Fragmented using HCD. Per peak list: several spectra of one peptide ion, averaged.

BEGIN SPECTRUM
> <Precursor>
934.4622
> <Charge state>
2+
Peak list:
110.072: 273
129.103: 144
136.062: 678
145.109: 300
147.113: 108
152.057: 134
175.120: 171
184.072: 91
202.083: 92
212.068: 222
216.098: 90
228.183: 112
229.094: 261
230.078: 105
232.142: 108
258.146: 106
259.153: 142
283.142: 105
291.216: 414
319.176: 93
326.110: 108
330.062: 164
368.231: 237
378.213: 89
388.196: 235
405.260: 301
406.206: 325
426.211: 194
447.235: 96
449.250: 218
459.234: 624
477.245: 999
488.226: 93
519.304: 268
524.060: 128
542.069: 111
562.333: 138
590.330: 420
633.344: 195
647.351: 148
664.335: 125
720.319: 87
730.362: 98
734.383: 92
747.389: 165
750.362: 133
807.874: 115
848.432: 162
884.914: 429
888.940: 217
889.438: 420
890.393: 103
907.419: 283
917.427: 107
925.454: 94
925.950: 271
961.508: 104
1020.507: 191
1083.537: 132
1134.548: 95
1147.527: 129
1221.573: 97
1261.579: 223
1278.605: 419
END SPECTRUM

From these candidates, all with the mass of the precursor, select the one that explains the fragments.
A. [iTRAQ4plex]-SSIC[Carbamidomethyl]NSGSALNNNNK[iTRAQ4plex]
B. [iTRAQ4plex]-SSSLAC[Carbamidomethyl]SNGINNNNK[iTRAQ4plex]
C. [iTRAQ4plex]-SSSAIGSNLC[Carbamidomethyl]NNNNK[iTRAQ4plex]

Select C ([iTRAQ4plex]-SSSAIGSNLC[Carbamidomethyl]NNNNK[iTRAQ4plex]). b and y ions matched to peaks: 7 for A, 12 for B and 19 for C.

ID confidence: very high, 99%
Peak identities: y1 +K[iTRAQ4plex] at 291.22 | y2 +N at 405.26 | y3 +N at 519.30 | y4 +N at 633.34 | y5 +N at 747.39 | y6 +C[Carbamidomethyl] at 907.42 | y7 +L at 1020.51 | y8 +N at 1134.55 | y9 +S at 1221.57 | y10 +G at 1278.61 | b1 +[iTRAQ4plex]-S at 232.14 | b2 +S at 319.18 | b3 +S at 406.21 | b4 +A at 477.25 | b5 +I at 590.33 | b6 +G at 647.35 | b7 +S at 734.38 | b8 +N at 848.43 | b9 +L at 961.51 | y5-NH3 at 730.36 | y6-NH3 at 890.39 | y10-NH3 at 1261.58 | b3-H2O at 388.20 | b4-H2O at 459.23 | a3 at 378.21 | a4 at 449.25 | a5 at 562.33 | parent-H2O²⁺ at 925.45 | parent-NH3²⁺ at 925.95 | internal SN-H2O at 184.07 | internal SN at 202.08 | internal NN at 229.09 | internal IGS at 258.15 | whole tag at 145.11